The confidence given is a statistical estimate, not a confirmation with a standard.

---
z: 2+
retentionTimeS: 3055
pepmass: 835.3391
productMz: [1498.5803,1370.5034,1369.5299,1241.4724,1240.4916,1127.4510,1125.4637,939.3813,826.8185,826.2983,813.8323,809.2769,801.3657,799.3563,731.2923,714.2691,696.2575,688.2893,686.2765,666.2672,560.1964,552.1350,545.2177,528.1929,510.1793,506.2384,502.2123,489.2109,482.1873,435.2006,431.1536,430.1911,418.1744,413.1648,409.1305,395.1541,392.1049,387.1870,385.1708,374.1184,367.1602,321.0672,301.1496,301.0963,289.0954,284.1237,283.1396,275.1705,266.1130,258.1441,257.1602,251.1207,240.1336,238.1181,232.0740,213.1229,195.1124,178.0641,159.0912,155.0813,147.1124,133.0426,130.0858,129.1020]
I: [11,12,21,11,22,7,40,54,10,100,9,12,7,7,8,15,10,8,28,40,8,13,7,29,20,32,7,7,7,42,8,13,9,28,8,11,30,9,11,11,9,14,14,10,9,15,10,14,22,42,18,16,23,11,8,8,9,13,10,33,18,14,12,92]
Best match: (carb)-KEEDWIC(cam)C(cam)AC(cam)QK
Probability: 0.99
Other candidates: none
Modifications: carbamylation on the N-terminus, carbamidomethylation on C7, carbamidomethylation on C8 and carbamidomethylation on C10; Formula: C67H104N20O24S3; Calculated monoisotopic mass: 1668.6694 Da; Precursor error: -3.5 ppm; Bond coverage: 11 of 11; Organism: Homo sapiens; Precursor neutral mass: 1668.664 Da
Explained peaks: y1 (147.1124) | y2 (275.1705) | y3 (435.2006) | y4 (506.2384) | y5 (666.2672) | y6 (826.2983) | y7 (939.3813) | y8 (1125.4637) | y9 (1240.4916) | y10 (1369.5299) | y11 (1498.5803) | b2 (301.1496) | b3 (430.1911) | b4 (545.2177) | b5 (731.2923) | y1-H2O (129.1020) | y1-NH3 (130.0858) | y2-H2O (257.1602) | y2-NH3 (258.1441) | y3-NH3 (418.1744) | y4-NH3 (489.2109) | y6-NH3 (809.2769) | b2-H2O (283.1396) | b2-NH3 (284.1237) | b3-NH3 (413.1648) | b4-NH3 (528.1929) | b5-NH3 (714.2691) | prec-NH3^2 (826.8185) | internal-C(cam)A (232.0740) | internal-C(cam)Q (289.0954) | internal-C(cam)C(cam) (321.0672) | internal-EED (374.1184) | internal-C(cam)C(cam)A (392.1049) | internal-EDW (431.1536) | internal-C(cam)C(cam)AC(cam) (552.1350) | internal-EEDW (560.1964) | Imm-C(cam) (133.0426) | Imm-W (159.0912)

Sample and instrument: Source organism: Homo sapiens. Sample details: clinical group: histologically normal; time: adult; material: spinal cord; extract: basic reversed-phase peptide fractionation; method: basic reversed-phase fractionation, LTQ Orbitrap Elite; fraction: 23. The digest was prepared with trypsin. Fragmentation: HCD.